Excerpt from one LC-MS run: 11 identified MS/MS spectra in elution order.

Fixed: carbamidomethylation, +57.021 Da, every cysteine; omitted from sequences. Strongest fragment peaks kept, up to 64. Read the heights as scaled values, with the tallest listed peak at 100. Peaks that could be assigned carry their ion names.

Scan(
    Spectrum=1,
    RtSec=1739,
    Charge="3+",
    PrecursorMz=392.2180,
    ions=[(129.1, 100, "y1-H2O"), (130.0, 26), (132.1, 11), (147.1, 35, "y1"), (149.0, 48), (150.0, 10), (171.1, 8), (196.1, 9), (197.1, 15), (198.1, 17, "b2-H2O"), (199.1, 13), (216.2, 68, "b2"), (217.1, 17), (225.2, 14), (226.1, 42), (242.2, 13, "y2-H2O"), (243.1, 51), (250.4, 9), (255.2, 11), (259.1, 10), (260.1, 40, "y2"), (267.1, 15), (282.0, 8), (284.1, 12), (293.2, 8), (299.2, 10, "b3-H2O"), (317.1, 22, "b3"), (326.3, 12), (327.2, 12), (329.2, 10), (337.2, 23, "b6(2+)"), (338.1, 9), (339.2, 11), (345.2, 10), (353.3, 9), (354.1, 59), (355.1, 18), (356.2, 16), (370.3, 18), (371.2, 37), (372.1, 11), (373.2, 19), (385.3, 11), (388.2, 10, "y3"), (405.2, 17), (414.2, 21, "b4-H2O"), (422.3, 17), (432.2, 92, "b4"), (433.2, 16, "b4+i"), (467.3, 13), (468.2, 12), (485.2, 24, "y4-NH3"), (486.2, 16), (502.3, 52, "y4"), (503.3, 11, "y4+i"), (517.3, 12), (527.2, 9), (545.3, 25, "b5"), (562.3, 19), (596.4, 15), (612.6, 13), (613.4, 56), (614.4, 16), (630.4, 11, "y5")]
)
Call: SKTDLQNQLK (99%)

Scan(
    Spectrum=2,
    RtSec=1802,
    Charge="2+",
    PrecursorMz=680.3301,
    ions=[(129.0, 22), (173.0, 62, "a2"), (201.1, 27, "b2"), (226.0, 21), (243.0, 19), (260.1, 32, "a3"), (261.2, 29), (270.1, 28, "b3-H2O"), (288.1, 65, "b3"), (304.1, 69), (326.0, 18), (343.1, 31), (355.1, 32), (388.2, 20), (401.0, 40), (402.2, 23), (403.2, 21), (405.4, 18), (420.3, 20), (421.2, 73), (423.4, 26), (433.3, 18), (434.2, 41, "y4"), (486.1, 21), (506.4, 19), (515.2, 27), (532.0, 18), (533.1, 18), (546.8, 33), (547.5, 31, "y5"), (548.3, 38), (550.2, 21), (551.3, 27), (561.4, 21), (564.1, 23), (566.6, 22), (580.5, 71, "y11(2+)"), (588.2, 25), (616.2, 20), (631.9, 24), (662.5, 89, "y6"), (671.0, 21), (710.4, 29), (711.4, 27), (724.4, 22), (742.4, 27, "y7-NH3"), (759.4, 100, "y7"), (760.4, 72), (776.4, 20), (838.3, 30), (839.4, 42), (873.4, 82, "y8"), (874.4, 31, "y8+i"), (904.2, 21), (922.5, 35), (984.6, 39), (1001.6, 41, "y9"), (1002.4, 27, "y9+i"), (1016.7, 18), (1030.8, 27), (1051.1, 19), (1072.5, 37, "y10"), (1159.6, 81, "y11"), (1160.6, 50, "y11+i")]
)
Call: SISAQNPDISGDR (99%)

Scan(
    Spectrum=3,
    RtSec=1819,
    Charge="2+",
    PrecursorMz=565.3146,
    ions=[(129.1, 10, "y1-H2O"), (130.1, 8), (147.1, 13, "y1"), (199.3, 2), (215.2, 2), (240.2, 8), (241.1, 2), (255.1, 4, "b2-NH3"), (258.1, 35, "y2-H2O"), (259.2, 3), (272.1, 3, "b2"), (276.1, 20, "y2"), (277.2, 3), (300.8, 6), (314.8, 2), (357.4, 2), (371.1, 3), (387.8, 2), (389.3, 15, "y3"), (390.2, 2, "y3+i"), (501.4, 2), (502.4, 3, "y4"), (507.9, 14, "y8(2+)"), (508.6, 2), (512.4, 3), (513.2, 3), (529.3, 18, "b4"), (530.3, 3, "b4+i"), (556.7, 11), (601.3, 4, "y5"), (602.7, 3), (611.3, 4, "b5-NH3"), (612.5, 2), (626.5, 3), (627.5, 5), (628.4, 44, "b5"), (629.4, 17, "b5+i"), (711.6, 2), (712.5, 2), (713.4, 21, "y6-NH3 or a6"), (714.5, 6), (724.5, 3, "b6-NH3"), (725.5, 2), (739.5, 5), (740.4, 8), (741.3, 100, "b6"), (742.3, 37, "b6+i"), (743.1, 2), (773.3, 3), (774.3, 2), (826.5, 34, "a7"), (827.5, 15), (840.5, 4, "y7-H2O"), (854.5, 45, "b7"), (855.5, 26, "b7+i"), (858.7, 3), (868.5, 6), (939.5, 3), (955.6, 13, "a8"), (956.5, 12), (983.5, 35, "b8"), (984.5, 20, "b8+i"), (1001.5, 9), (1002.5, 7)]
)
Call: DRQEVIIEK (99%)

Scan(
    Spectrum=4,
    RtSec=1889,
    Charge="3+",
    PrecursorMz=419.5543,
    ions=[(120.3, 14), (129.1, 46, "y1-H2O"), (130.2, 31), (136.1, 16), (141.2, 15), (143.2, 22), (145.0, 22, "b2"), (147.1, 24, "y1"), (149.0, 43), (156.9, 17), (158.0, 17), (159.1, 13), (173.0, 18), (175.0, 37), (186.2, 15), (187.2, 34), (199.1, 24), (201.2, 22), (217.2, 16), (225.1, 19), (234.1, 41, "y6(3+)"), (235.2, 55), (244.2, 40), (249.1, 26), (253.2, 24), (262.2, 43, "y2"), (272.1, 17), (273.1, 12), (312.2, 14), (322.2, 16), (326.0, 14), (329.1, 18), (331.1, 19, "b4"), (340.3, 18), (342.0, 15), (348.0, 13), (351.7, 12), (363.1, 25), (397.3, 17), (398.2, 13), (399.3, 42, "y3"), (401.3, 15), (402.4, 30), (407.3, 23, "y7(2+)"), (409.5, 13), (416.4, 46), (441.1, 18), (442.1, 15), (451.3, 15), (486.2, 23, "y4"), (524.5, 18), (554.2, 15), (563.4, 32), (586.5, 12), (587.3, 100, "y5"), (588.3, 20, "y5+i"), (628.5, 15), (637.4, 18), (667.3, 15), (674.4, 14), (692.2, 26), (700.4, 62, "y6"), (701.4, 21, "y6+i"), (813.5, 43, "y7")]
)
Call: SGEGIIITSHDK (99%)

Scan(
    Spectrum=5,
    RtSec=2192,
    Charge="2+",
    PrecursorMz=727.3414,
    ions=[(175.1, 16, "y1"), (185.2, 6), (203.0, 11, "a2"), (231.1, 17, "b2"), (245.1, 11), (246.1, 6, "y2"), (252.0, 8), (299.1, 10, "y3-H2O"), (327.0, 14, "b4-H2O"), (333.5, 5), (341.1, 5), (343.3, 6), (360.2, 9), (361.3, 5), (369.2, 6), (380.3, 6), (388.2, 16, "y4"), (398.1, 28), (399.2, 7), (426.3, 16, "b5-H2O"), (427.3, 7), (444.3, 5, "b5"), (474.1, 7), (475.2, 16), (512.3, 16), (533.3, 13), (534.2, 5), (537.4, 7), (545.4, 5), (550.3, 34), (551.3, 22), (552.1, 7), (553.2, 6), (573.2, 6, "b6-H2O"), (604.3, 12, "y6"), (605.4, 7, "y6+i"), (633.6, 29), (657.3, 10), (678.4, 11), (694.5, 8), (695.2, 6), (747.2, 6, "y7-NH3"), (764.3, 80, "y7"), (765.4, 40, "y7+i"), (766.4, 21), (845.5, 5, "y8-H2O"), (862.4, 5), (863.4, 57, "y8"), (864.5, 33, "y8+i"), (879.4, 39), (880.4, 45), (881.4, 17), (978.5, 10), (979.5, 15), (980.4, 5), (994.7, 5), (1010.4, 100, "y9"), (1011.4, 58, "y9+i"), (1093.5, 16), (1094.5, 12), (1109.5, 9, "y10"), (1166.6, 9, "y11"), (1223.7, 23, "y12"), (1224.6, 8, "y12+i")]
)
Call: ETGGVFVCTDAAAR (99%)

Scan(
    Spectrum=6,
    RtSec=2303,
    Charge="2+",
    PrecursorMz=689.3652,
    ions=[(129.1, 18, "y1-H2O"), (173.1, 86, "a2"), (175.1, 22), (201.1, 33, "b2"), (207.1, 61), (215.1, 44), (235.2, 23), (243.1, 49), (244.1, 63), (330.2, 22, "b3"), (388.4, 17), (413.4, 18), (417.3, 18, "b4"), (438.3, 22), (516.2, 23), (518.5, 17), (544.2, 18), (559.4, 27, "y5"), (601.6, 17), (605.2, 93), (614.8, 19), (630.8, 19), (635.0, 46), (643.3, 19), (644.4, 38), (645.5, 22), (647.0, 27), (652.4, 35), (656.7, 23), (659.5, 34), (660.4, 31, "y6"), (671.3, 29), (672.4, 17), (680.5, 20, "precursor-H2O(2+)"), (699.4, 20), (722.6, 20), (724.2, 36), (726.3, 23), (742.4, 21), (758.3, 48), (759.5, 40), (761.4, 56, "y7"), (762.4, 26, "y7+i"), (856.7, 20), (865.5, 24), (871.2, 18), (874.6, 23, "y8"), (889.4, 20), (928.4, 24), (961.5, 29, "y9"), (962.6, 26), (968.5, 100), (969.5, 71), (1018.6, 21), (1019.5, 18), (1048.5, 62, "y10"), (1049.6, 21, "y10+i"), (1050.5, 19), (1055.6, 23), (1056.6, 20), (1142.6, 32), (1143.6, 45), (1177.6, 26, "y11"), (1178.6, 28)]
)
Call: SLESSLTTGNLQK (99%)

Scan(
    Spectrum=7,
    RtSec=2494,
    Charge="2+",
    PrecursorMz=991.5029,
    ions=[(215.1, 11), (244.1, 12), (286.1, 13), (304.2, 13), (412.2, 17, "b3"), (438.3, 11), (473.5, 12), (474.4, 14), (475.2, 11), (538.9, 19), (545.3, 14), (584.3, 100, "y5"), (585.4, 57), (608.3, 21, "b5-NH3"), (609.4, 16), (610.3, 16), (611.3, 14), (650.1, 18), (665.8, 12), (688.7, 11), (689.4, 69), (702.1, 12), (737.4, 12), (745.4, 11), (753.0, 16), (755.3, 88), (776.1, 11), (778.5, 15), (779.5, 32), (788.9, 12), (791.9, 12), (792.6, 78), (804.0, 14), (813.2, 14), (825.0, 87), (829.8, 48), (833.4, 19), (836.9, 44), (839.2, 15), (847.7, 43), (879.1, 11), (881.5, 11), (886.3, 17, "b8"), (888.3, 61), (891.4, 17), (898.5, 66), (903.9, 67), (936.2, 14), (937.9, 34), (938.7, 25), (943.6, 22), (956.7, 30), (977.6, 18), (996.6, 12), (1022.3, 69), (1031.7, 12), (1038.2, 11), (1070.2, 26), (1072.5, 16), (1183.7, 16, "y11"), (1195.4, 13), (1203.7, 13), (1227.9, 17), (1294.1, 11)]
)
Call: TFYVNSSSGNILDPRPSK (90%)

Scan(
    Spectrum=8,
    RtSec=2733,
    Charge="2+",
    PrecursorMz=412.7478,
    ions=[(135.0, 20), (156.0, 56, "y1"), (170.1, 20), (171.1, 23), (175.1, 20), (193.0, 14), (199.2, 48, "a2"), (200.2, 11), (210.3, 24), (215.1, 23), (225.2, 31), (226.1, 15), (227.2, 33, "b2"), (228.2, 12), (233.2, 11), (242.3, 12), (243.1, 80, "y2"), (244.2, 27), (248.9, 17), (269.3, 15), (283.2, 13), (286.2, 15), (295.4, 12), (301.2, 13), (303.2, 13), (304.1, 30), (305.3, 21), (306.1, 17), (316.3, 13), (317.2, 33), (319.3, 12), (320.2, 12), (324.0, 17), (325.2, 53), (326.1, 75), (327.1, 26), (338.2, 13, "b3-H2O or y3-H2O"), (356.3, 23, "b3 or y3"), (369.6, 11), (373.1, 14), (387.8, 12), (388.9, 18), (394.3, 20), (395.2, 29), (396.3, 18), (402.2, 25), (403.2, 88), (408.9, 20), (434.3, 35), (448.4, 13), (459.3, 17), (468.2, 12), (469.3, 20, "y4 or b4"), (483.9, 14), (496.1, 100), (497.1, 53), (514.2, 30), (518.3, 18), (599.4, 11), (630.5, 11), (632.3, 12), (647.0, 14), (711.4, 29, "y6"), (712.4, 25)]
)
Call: LLEILSH (98%)

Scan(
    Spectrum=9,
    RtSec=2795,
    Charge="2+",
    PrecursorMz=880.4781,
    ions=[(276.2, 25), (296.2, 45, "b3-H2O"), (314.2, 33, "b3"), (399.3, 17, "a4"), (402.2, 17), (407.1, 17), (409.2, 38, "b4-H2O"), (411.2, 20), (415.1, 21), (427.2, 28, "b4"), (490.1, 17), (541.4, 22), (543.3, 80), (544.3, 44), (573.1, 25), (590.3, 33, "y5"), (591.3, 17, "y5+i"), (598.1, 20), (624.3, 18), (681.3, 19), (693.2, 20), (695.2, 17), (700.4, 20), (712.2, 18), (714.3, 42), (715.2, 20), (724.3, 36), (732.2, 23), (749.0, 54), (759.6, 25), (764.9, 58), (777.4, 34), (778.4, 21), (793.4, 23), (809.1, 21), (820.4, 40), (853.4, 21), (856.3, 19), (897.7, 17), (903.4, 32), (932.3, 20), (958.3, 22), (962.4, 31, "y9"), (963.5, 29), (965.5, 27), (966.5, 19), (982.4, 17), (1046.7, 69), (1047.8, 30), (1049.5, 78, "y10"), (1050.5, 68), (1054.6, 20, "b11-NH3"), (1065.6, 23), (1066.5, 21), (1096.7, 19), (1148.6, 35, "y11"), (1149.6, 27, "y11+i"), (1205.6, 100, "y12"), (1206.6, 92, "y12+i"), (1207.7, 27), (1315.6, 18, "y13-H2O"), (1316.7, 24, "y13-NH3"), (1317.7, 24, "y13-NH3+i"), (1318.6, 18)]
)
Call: LSLLQGVSGESVSEQVK (90%)

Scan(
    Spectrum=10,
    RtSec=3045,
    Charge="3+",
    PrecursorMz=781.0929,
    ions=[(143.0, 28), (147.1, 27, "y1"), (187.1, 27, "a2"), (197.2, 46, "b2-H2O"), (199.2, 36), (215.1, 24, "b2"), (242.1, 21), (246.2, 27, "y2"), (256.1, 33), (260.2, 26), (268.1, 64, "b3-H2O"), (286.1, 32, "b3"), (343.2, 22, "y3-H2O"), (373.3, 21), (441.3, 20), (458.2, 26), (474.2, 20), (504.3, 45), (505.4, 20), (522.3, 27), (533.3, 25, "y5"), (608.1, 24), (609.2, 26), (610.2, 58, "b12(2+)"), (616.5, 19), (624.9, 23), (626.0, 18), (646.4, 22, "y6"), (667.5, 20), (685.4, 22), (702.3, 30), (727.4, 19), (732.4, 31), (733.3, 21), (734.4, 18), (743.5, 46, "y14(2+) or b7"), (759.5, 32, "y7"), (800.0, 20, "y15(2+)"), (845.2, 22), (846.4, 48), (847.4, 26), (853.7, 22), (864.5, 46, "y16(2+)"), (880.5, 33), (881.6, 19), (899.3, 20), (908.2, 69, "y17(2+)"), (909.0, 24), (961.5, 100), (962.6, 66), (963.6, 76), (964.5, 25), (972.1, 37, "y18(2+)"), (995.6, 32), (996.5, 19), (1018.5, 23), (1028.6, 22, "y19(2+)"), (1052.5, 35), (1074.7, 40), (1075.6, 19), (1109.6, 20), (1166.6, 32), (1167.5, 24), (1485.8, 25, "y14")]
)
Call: LTALQSELSSSTNHLLLTADVK (99%)

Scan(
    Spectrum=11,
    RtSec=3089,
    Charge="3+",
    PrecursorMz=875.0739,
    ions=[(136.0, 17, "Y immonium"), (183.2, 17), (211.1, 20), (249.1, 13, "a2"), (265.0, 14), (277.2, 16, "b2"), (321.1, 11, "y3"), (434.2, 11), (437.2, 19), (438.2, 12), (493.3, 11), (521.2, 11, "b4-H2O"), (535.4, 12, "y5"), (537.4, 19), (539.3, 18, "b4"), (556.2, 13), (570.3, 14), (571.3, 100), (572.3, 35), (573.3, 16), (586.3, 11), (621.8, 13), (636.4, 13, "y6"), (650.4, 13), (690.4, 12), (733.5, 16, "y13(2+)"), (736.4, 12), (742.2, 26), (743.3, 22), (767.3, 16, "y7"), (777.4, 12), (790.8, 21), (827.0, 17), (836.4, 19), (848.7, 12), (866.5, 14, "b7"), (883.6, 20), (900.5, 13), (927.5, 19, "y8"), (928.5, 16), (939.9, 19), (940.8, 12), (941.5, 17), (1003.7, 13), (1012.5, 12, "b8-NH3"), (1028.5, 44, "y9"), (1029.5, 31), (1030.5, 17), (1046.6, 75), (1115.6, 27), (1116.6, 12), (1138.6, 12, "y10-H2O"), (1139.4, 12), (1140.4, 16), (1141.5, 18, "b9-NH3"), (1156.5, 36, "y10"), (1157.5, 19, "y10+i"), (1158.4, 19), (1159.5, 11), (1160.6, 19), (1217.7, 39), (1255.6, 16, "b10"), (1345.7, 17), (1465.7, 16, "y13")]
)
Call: FEFDVNNYEPLVQTCMTTLSSK (99%)

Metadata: The sample was sourced from Arabidopsis thaliana. The study asks how CLE45 peptide signalling through the receptor kinase BAM3 regulates its downstream effector MAKR5 in Arabidopsis vascular development. MAKR5-GFP was immunoprecipitated from wild-type or bam3-2 backgrounds after mock or CLE45 treatment in three experiments (roots, seedlings, VISUAL-assay cotyledons). Interactors and MAKR5 phosphorylation were analysed by LC-MS/MS. Conditions of this sample: treatment: CLE45 peptide; material: roots; dose: 20 nM; time: 3 h treatment; extract: anti-GFP immunoprecipitate, gel lane 15-250 kDa. The peptides result from digestion with trypsin. Instrument for these spectra: Orbitrap Fusion. MS2 resolution: low (0.5 m/z tolerance).